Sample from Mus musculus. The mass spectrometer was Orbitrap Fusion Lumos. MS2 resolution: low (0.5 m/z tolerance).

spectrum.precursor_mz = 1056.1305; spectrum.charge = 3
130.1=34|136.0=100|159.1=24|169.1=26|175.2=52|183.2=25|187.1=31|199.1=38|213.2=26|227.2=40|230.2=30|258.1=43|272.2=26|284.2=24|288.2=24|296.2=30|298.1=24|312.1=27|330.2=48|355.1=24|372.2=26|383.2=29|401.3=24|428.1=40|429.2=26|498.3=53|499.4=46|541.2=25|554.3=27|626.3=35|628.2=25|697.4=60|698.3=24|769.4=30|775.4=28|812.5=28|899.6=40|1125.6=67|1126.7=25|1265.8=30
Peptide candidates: unassigned
Measured neutral mass: 3165.370 Da